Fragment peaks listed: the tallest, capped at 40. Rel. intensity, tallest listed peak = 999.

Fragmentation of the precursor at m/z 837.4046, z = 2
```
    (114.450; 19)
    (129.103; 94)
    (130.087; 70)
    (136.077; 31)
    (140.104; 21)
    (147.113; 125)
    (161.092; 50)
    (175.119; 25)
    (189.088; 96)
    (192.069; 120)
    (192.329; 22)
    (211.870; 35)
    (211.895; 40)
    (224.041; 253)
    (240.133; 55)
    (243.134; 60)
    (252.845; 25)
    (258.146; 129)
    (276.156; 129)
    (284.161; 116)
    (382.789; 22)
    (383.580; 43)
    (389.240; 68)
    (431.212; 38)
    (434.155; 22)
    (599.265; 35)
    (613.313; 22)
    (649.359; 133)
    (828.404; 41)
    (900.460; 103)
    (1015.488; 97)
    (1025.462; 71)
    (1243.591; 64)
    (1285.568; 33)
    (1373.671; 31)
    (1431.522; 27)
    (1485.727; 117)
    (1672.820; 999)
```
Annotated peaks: 147.113: y1; 276.156: y2; 389.240: y3; 649.359: y5; 900.460: y7; 1015.488: y8; 1243.591: y10; 1485.727: y12; 189.088: b2; 431.212: b4; 1025.462: b9; 1285.568: b11; 129.103: y1-H2O; 130.087: y1-NH3; 258.146: y2-H2O; 284.161: b3-H2O; 161.092: a2; 828.404: precursor-H2O^2; 243.134: internal-LE; 136.077: imm Y
What it could be:
  TSLEEVDHNPYLEK 0.99
PTMs: none | Elemental formula: C73H112N18O27 | Calculated mass: 1672.7944 Da | Precursor mass error: +0.1 ppm | Explained intensity: 48% | Bonds covered: 8 of 13 | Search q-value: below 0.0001 | Organism: Bacillus subtilis | Measured neutral mass: 1672.795 Da | Residues whose order the peaks leave open: T1-S2, L3-E4, E5-V6, H8-N9, P10-Y11

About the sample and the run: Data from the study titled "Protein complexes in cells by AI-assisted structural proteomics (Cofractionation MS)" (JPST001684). Sampled organism(s): Bacillus subtilis subsp. subtilis str. 168. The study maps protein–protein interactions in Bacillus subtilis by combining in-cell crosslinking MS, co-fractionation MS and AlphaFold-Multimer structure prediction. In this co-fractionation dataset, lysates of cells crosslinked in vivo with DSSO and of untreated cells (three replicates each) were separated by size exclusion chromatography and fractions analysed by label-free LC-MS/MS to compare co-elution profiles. Conditions of this sample: strain: 168. Protease: trypsin. Measurements were performed with Q Exactive as the instrument.